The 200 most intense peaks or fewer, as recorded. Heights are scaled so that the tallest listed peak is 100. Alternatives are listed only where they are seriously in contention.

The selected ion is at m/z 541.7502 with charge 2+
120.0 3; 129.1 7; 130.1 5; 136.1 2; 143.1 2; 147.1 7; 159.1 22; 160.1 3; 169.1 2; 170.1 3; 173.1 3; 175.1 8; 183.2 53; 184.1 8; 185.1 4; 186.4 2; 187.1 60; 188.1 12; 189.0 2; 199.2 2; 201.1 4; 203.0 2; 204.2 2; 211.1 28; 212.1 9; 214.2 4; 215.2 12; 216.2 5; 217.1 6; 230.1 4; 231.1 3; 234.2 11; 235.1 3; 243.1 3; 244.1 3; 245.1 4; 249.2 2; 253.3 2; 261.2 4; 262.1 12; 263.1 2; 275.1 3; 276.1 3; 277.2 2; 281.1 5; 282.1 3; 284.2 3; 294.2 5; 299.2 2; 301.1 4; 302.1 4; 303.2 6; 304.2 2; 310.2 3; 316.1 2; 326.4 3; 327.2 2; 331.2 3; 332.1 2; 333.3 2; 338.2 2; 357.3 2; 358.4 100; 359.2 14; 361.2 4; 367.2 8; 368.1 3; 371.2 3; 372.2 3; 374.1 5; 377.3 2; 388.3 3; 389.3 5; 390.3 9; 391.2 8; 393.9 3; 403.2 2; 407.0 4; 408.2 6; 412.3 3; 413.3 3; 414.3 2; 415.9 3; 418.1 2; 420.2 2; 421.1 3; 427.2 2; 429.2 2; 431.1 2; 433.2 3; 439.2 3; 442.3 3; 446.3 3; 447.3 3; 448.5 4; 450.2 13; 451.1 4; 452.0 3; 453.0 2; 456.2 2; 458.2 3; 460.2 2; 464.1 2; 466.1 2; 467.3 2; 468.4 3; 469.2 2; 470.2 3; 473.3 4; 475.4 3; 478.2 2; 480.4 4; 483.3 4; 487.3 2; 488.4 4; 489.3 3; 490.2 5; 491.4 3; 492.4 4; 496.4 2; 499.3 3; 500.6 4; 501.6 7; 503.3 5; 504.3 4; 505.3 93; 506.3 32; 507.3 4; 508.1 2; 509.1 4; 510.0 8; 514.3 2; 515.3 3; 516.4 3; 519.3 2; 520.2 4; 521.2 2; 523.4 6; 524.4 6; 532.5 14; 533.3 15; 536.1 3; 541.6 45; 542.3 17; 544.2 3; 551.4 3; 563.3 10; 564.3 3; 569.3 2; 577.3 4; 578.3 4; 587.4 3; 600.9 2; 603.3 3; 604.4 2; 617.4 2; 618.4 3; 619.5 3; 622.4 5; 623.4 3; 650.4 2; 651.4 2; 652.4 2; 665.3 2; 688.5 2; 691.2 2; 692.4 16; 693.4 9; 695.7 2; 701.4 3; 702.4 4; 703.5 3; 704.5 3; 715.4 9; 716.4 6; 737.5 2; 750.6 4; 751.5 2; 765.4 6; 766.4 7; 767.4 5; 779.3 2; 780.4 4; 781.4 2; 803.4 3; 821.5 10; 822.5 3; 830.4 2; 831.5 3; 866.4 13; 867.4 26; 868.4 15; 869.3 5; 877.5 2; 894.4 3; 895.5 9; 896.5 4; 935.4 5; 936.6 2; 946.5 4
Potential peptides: {"M[Oxidation]NEEIFQR": "high"}
Modifications: oxidation on M1
Chemical formula: C45H71N13O16S
Theoretical neutral mass: 1081.4862 Da
Precursor mass error: -0.4 ppm
Bond coverage: 6 of 7
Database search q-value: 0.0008
Protein: Carrier domain-containing protein (Ccel_2367, B8I5G4)
Position in protein: 1-8
Taxon: Ruminiclostridium cellulolyticum
Neutral mass: 1081.486 Da
Identified fragments:
  234.2 a2
  244.1 b2-H2O
  245.1 b2-NH3
  262.1 b2
  303.2 y2
  450.2 y3
  451.1 y3 13C
  520.2 b4
  563.3 y4
  564.3 y4 13C
  692.4 y5
  693.4 y5 13C
  780.4 b6
  781.4 b6 13C
  821.5 y6
  822.5 y6 13C
  935.4 y7
  936.6 y7 13C

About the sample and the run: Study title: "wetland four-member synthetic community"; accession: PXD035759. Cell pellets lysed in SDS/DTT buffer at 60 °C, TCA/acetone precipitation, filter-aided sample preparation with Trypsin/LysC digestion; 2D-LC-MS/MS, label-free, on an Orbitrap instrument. The sample: organism: Ruminiclostridium cellulolyticum + Desulfovibrio vulgaris + Methanospirillum hungatei + Methanosaeta concilii; strain: H10 + Hildenborough + JF-1 + GP6; material: cells (quad-culture cell pellet); medium: modified VM medium with 10 g/L cellulose. Enzyme: trypsin. Fragment spectra were generated by HCD and measured on LTQ Orbitrap Elite. MS2 resolution: low (0.5 m/z tolerance).